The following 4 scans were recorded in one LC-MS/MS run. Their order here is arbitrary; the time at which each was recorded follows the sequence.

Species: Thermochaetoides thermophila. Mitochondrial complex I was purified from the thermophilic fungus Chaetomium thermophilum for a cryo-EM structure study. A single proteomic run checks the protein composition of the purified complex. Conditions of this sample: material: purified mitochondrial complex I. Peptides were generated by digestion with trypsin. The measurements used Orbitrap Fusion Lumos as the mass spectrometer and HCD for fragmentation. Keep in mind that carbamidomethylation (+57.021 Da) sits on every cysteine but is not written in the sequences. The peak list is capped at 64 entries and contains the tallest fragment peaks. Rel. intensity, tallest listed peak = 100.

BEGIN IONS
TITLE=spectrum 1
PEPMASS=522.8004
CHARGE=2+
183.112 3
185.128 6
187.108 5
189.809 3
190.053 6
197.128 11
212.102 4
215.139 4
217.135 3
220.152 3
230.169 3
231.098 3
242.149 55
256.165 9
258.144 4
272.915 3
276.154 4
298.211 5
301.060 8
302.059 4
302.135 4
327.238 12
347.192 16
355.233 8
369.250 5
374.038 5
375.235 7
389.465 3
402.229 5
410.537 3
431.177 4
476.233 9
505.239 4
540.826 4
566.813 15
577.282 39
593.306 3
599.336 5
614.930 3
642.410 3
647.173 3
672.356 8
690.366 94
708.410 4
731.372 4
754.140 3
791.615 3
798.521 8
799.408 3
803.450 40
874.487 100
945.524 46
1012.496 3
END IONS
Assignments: y(2) = 276.154; y(3) = 347.192; y(4) = 476.233; y(5) = 577.282; y(6) = 690.366; y(7) = 803.450; y(7)++ = 402.229; y(8) = 874.487; y(9) = 945.524; b(3) = 242.149; b(4) = 355.233; y(2)-H2O = 258.144; y(6)-H2O = 672.356; a(4) = 327.238; internal AI = 185.128; internal LT-H2O = 197.128; internal LT = 215.139; internal TE = 231.098; internal AAI = 256.165; internal AIL = 298.211; internal TEA = 302.135; internal AAIL = 369.250; internal TEAE = 431.177
Shortlist:
  VAAILTEAEK [99%]
Recorded at 32.0 min

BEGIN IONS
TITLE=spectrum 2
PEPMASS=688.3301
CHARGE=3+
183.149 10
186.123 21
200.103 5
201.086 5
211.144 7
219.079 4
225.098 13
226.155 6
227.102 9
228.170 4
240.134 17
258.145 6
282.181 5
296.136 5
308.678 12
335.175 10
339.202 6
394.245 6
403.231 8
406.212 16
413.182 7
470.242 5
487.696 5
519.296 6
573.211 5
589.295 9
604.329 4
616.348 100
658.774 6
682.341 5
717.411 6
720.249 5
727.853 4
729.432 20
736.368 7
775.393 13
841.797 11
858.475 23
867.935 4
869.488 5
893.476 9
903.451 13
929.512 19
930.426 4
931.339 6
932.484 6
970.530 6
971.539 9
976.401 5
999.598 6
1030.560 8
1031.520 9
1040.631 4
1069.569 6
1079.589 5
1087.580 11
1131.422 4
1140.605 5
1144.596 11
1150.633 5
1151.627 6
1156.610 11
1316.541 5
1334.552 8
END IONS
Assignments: y(3) = 335.175; y(4) = 406.212; y(5) = 519.296; y(6) = 616.348; y(6)++ = 308.678; y(7) = 729.432; y(8) = 858.475; y(9) = 929.512; y(10) = 1030.560; y(11) = 1087.580; b(2) = 186.123; b(8) = 976.401; b(12) = 1334.552; y(11)-H2O = 1069.569; y(12)-H2O = 1140.605; y(17)-H2O++ = 930.426; b(12)-H2O = 1316.541; b(12)-H2O++ = 658.774; internal IP-CO = 183.149; internal AE = 201.086; internal IP = 211.144; internal M(ox)A = 219.079; internal KP = 226.155; internal PE = 227.102; internal PLA = 282.181; internal PLAG = 339.202; internal PEW = 413.182; internal PLAGM = 470.242; internal PEWC = 573.211; internal PEWCM(ox) = 720.249
Shortlist:
  GKPEWCM(ox)AGTAEIPLAGMK [98%]
Recorded at 38.4 min

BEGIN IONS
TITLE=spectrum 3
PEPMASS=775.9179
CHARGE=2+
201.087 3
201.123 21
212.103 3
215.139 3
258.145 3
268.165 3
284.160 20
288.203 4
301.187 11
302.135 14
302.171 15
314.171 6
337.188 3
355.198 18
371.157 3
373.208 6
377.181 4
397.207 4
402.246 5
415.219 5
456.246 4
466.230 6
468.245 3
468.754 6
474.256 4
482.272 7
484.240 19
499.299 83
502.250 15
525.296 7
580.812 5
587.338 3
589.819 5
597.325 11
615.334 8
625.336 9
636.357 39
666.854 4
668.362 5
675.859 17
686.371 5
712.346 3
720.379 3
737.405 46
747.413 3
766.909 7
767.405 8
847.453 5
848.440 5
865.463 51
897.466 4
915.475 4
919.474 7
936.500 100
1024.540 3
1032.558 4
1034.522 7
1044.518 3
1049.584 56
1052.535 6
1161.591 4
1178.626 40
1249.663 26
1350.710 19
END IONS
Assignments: y(2) = 288.203; y(3) = 402.246; y(4) = 499.299; y(5) = 636.357; y(6) = 737.405; y(7) = 865.463; y(8) = 936.500; y(8)++ = 468.754; y(9) = 1049.584; y(9)++ = 525.296; y(10) = 1178.626; y(10)++ = 589.819; y(11) = 1249.663; y(11)++ = 625.336; y(12) = 1350.710; y(12)++ = 675.859; b(2) = 201.123; b(3) = 302.171; b(4) = 373.208; b(5) = 502.250; b(6) = 615.334; b(7) = 686.371; b(9) = 915.475; b(10) = 1052.535; y(4)-NH3 = 482.272; y(6)-NH3 = 720.379; y(7)-H2O = 847.453; y(7)-NH3 = 848.440; y(8)-NH3 = 919.474; y(9)-NH3 = 1032.558; y(10)-NH3 = 1161.591; y(10)-H2O++ = 580.812; y(12)-H2O++ = 666.854; b(3)-H2O = 284.160; b(4)-H2O = 355.198; b(5)-H2O = 484.240; b(6)-H2O = 597.325; b(7)-H2O = 668.362; b(9)-H2O = 897.466; b(10)-H2O = 1034.522; a(5) = 474.256; a(6) = 587.338; a(10) = 1024.540; precursor-H2O++ = 766.909; precursor-NH3++ = 767.405; internal AE = 201.087; internal PN = 212.103; internal LT = 215.139; internal TAE = 302.135; internal AEL = 314.171; internal LTAE = 415.219
Shortlist:
  SLTAELAQTHPNIR [99%]
Recorded at 32.9 min

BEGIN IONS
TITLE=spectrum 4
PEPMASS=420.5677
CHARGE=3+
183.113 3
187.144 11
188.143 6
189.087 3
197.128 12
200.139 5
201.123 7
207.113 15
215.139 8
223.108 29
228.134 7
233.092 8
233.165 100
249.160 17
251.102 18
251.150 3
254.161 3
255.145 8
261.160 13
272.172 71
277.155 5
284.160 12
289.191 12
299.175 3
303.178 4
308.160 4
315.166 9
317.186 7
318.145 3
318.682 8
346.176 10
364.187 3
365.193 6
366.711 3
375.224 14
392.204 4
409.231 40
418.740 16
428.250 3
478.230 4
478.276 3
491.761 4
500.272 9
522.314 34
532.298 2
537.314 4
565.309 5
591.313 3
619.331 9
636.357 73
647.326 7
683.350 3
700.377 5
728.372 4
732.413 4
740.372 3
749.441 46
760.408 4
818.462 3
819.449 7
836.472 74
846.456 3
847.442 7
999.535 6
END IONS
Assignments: y(2) = 272.172; y(3) = 409.231; y(4) = 522.314; y(5) = 636.357; y(5)++ = 318.682; y(6) = 749.441; y(6)++ = 375.224; y(7) = 836.472; y(7)++ = 418.740; y(8) = 999.535; y(8)++ = 500.272; b(2) = 261.160; y(2)-H2O = 254.161; y(2)-NH3 = 255.145; y(3)-NH3 = 392.204; y(5)-NH3 = 619.331; y(6)-NH3 = 732.413; y(6)-NH3++ = 366.711; y(7)-H2O = 818.462; y(7)-NH3 = 819.449; y(8)-NH3++ = 491.761; a(2) = 233.165; internal SL-H2O = 183.113; internal LN-CO = 200.139; internal SL = 201.123; internal YS-CO = 223.108; internal LN = 228.134; internal YS-H2O = 233.092; internal LY-CO = 249.160; internal YS = 251.102; internal LH = 251.150; internal LY = 277.155; internal SLN = 315.166; internal LYS-H2O = 346.176; internal LYS = 364.187; internal NLH = 365.193; internal SLNL = 428.250; internal YSLN = 478.230; internal LNLH = 478.276
Shortlist:
  FLYSLNLHPR [99%]
Recorded at 37.5 min